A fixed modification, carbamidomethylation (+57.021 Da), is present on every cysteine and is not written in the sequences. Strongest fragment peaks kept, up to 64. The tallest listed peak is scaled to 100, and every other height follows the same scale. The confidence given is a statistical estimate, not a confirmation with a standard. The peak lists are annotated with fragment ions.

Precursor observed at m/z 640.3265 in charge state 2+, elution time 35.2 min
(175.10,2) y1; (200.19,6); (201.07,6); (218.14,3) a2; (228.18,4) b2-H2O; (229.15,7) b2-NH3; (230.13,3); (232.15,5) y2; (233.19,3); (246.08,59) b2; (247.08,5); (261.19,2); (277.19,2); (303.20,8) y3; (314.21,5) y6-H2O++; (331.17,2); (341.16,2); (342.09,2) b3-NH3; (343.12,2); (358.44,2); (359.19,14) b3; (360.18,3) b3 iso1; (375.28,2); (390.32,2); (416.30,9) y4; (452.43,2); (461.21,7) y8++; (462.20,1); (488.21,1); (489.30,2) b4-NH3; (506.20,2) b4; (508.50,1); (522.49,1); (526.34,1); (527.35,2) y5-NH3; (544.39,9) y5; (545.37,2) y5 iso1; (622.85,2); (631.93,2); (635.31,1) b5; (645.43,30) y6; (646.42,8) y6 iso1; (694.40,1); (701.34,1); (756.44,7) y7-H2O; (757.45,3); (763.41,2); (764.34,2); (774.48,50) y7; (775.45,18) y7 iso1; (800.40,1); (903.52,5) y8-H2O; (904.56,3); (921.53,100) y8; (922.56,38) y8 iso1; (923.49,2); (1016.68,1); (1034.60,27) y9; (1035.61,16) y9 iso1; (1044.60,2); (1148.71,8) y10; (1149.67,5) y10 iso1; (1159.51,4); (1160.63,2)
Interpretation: MNIFETQIAGR, probability 99%
Modified residues: none; Chemical formula: C55H90N16O17S; Calculated mass: 1278.6391 Da; Precursor error: -0.5 ppm; Explained intensity: 86%; Bond coverage: 10 of 10; Residues whose order the peaks leave open: none

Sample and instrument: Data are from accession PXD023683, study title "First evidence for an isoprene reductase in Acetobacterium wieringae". Recorded for this sample: organism: enrichment culture (Acetobacterium wieringae and Comamonas sp.); material: cells; medium: H2/bicarbonate minimal medium; treatment: isoprene; time: 10 days. Protein cleavage by trypsin. Acquisition: HCD on Orbitrap Fusion Lumos. The fragment scans are low resolution (about ±0.5 m/z).